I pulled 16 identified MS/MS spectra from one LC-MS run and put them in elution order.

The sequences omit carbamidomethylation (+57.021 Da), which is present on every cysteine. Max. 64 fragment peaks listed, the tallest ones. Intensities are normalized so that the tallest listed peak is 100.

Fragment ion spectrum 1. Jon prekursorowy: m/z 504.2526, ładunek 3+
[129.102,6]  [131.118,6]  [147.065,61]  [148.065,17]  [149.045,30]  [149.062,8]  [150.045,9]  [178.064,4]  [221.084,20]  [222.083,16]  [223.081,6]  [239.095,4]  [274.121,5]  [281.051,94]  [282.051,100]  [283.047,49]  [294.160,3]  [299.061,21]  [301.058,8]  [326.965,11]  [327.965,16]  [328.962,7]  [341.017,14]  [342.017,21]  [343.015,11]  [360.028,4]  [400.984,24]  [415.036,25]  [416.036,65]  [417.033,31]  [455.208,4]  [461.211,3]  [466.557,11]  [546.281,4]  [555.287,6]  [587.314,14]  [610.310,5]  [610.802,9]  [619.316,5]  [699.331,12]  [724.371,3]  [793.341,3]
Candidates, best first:
  ICQGAEKHPTNQK: 0.90
Calculated mass: 1509.7358 Da | Matched intensity: 11% | Bonds covered: 5 of 12 | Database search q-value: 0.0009
Peak labels:
129.10: y1-H2O
274.12: b2
294.16: y5(2+)
466.56: y12(3+)
546.28: y10-H2O(2+)
555.29: y10(2+)
587.31: y5
610.31: y11-H2O(2+)
610.80: y11-NH3(2+)
619.32: y11(2+)
699.33: y12(2+)
724.37: y6

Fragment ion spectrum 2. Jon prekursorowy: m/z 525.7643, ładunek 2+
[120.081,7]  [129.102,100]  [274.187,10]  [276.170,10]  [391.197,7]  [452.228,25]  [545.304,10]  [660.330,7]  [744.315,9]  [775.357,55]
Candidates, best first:
  FKDDAAEVR: 0.99
Calculated mass: 1049.5142 Da | Matched intensity: 55% | Bonds covered: 5 of 8 | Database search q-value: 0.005
Peak labels:
120.08: imm F
274.19: y2
276.17: b2
391.20: b3
452.23: y8(2+)
545.30: y5
660.33: y6
775.36: y7

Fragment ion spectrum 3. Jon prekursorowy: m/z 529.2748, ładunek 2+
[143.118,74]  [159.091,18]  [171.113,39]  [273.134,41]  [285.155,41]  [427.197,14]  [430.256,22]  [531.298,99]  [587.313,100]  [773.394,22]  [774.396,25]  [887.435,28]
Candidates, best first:
  GIGGWDPSIR: 0.90
Calculated mass: 1056.5352 Da | Matched intensity: 62% | Bonds covered: 3 of 9 | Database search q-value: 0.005
Peak labels:
143.12: a2
159.09: imm W
171.11: b2
285.16: b4
587.31: y5
773.39: y6
887.44: y8

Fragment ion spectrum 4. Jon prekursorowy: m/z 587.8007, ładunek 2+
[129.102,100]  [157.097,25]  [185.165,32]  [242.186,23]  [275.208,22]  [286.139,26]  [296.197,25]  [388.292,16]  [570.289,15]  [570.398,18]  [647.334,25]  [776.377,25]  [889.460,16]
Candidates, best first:
  GVEIESAVADGK: 0.90
Calculated mass: 1173.5877 Da | Matched intensity: 59% | Bonds covered: 4 of 11 | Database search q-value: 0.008
Peak labels:
129.10: a2
157.10: b2
286.14: b3
647.33: y7
776.38: y8
889.46: y9

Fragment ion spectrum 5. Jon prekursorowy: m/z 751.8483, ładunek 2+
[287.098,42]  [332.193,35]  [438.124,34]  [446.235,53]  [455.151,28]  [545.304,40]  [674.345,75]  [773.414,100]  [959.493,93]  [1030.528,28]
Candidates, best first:
  ADNGDAWVEVNGQK: 0.99
Calculated mass: 1501.6797 Da | Matched intensity: 94% | Bonds covered: 7 of 13 | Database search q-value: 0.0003
Peak labels:
287.10: DNG internal
332.19: y3
446.24: y4
455.15: b5-H2O
545.30: y5
674.35: y6
773.41: y7
959.49: y8
1030.53: y9

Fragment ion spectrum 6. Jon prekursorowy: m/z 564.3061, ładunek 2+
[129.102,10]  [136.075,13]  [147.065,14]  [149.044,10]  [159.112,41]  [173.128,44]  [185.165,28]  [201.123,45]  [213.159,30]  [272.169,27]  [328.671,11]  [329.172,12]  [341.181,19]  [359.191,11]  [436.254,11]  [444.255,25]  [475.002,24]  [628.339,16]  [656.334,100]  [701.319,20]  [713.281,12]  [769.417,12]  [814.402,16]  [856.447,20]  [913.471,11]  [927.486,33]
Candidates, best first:
  SLASLPDTPAR: 0.99
Calculated mass: 1126.5982 Da | Matched intensity: 52% | Bonds covered: 5 of 10 | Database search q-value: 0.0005
Peak labels:
173.13: a2
201.12: b2
328.67: y6(2+)
341.18: b4-H2O
359.19: b4
444.26: y4
656.33: y6
769.42: y7
856.45: y8
927.49: y9

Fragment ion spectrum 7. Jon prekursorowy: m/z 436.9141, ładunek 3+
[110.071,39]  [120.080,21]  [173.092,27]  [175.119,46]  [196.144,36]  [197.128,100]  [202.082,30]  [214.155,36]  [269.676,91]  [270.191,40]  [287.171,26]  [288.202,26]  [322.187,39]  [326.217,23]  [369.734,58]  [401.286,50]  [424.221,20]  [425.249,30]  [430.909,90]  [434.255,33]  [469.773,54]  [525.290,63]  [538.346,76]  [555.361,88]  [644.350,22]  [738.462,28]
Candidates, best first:
  QLEAESIHIIR: 0.99
Calculated mass: 1307.7197 Da | Matched intensity: 67% | Bonds covered: 8 of 10 | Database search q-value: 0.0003
Peak labels:
110.07: imm H
175.12: y1
214.16: a2
269.68: y4(2+)
270.19: y2-H2O
288.20: y2
326.22: y5(2+)
369.73: y6(2+)
401.29: y3
424.22: b4-H2O
425.25: y7-H2O(2+)
430.91: p-H2O(3+)
434.26: y7(2+)
469.77: y8(2+)
525.29: y9-H2O(2+)
538.35: y4
738.46: y6

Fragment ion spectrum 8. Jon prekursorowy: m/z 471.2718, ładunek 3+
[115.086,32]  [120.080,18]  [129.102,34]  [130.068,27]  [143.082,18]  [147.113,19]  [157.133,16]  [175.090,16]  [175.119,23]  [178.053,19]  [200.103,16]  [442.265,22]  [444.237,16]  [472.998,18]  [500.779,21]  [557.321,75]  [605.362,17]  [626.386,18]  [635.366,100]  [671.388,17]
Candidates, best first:
  AAGVLIALNREER: 0.99
Calculated mass: 1410.7943 Da | Matched intensity: 56% | Bonds covered: 6 of 12 | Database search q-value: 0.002
Peak labels:
115.09: a2
143.08: b2
175.12: y1
200.10: b3
444.24: y7(2+)
500.78: y8(2+)
557.32: y9(2+)
635.37: y11(2+)

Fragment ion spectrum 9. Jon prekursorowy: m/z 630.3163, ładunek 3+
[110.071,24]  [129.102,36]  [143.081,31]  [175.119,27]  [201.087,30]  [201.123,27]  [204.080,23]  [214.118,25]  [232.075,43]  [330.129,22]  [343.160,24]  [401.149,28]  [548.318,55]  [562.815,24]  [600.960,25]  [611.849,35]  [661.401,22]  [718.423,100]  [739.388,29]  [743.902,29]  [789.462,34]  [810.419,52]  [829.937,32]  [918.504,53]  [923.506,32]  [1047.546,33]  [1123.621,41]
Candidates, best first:
  ACGNYTVSILAHQEVAR: 0.99
Calculated mass: 1887.9261 Da | Matched intensity: 36% | Bonds covered: 8 of 16 | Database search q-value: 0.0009
Peak labels:
110.07: imm H
175.12: y1
204.08: a2
232.08: b2
611.85: y11(2+)
739.39: y6
743.90: y13(2+)
810.42: y7
923.51: y8
1123.62: y10

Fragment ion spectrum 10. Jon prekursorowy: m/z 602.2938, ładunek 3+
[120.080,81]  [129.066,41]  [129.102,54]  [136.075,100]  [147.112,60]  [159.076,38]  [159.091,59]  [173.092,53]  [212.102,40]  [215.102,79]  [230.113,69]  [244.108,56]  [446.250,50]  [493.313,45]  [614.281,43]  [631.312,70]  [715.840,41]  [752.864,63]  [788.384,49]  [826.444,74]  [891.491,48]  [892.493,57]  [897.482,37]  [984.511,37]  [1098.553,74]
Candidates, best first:
  AGTAGWYNSAAFDKFAK: 0.99
Calculated mass: 1803.8580 Da | Matched intensity: 81% | Bonds covered: 10 of 16 | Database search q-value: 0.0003
Peak labels:
120.08: imm F
129.07: b2
129.10: y1-H2O
136.08: imm Y
147.11: y1
159.08: GT internal
159.09: imm W
173.09: TA internal
212.10: b3-H2O
230.11: b3
244.11: GW internal
493.31: y4
631.31: y11(2+)
715.84: y12-NH3(2+)
752.86: y13(2+)
788.38: y14(2+)
826.44: y7
897.48: y8
984.51: y9
1098.55: y10

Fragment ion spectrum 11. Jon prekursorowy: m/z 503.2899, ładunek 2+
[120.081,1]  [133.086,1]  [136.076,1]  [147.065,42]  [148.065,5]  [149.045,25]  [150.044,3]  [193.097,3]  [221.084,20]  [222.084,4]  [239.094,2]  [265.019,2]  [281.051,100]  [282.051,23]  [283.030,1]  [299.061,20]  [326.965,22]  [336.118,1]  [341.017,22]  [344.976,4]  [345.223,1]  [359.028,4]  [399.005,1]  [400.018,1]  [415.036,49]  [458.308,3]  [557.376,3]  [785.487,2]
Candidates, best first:
  GYDLVLVAR: 0.90
Calculated mass: 1004.5655 Da | Matched intensity: 4% | Bonds covered: 5 of 8 | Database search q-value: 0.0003
Peak labels:
136.08: imm Y
193.10: a2
336.12: b3
345.22: y3
458.31: y4
557.38: y5
785.49: y7

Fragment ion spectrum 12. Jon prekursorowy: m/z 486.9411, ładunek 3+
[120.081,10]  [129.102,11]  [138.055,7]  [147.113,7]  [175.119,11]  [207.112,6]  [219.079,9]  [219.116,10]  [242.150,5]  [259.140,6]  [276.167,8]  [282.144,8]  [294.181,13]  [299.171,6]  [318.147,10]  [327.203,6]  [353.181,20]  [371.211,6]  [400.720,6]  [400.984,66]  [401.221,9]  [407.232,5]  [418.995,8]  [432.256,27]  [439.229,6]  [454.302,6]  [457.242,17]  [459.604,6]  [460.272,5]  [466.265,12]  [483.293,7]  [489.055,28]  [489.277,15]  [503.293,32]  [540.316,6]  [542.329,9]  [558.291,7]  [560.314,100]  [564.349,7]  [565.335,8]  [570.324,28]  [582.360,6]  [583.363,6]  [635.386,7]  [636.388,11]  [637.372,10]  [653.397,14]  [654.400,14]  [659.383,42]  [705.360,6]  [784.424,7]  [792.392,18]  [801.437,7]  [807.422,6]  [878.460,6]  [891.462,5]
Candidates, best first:
  QGLALVAM[+15.9949]VGAGVTR: 0.99
Calculated mass: 1457.8024 Da | Matched intensity: 49% | Bonds covered: 11 of 14 | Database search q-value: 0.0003
Peak labels:
175.12: y1
219.08: AM[+15.9949] internal
242.15: GLA internal
259.14: y2-NH3
276.17: y2
282.14: b3-NH3
299.17: b3
318.15: VAM[+15.9949] internal
353.18: b4-NH3
407.23: y9-CH4SO(2+)
432.26: y4
439.23: y9(2+)
466.27: b5-NH3
483.29: b5
503.29: y5
560.31: y6
564.35: b6-H2O
565.34: b6-NH3
582.36: b6
635.39: b7-H2O
637.37: y13(2+)
653.40: b7
659.38: y7
Probable second peptide in the scan: KAGAEIVSFTYFK/3 at m/z 487.60, with y1 147.11, y2 294.18, b5 457.24, y4 558.29, b6 570.32, y5 705.36, y6 792.39, y7 891.46

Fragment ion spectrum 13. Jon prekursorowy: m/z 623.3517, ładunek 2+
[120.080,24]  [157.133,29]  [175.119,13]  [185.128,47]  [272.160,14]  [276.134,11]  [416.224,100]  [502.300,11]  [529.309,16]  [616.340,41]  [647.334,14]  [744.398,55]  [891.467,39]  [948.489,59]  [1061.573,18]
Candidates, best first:
  LALGFQSIPGSR: 0.99
Calculated mass: 1244.6877 Da | Matched intensity: 94% | Bonds covered: 8 of 11 | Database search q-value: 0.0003
Peak labels:
120.08: imm F
157.13: a2
175.12: y1
185.13: b2
276.13: FQ internal
416.22: y4
502.30: b5
529.31: y5
616.34: y6
744.40: y7
891.47: y8
948.49: y9
1061.57: y10

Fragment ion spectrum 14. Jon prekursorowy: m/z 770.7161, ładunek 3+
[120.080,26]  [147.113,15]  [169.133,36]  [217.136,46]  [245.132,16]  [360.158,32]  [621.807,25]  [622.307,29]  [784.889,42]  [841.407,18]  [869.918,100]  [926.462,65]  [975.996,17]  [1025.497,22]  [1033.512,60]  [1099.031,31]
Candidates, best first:
  IMDVLGNPIDEAGPIGEEERR: 0.90
Calculated mass: 2309.1322 Da | Matched intensity: 79% | Bonds covered: 7 of 20 | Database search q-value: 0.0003
Peak labels:
217.14: a2
245.13: b2
360.16: b3
621.81: y11(2+)
622.31: y11(2+) M+1
841.41: y15(2+)
869.92: y16(2+)
926.46: y17(2+)
976.00: y18(2+)
1025.50: y9-NH3
1033.51: y19(2+)
1099.03: y20(2+)

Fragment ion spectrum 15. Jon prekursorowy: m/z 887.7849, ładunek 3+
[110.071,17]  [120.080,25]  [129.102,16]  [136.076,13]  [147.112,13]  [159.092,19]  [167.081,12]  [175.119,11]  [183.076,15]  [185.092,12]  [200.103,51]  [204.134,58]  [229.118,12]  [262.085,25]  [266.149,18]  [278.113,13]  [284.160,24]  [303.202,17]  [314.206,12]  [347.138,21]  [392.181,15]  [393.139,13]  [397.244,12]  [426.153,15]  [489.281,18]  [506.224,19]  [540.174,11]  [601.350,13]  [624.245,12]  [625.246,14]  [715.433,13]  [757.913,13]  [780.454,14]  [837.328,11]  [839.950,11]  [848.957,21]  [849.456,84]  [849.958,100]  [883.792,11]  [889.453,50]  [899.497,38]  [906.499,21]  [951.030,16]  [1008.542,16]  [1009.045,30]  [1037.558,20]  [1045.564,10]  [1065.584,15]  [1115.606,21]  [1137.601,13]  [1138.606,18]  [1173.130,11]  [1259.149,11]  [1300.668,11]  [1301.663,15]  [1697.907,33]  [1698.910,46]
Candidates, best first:
  AQM[+15.9949]NYDLIPSVIYTHPEIAWVGK: 0.99
Calculated mass: 2660.3309 Da | Matched intensity: 42% | Bonds covered: 11 of 22 | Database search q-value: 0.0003
Peak labels:
110.07: imm H
129.10: y1-H2O
136.08: imm Y
147.11: y1
159.09: imm W
183.08: b2-NH3
200.10: b2
204.13: y2
266.15: PSV-H2O internal
284.16: PSV internal
303.20: y3
347.14: b3
392.18: YDL internal
393.14: NYD internal
397.24: IPSV internal
489.28: y4
506.22: NYDL internal
540.17: M[+15.9949]NYD internal
624.25: b5
839.95: y15-H2O(2+)
848.96: y15(2+)
899.50: y8
1137.60: y10
1138.61: y10 M+1
1300.67: y11
1301.66: y11 M+1

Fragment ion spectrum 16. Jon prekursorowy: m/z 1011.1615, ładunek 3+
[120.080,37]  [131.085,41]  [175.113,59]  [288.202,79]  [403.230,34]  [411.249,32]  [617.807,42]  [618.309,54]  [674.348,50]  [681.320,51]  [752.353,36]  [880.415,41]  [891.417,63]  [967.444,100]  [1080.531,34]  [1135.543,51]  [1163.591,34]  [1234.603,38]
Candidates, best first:
  AFADKQETPFVLIDTQM[+15.9949]ISQAYDDLR: 0.90
Calculated mass: 3030.4645 Da | Matched intensity: 81% | Bonds covered: 11 of 25 | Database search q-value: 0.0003
Peak labels:
120.08: imm F
288.20: y2
403.23: y3
617.81: b11(2+)
618.31: b11(2+) M+1
674.35: b12(2+)
681.32: y5
752.35: y6
880.42: y7
891.42: b8
967.44: y8
1080.53: y9
1135.54: b10
1234.60: b11

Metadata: Sample details: material: biological traces on historical clothing; extract: SDS-PAGE single band, trypsin digest. For digestion, trypsin was used. These spectra were measured on Orbitrap Astral.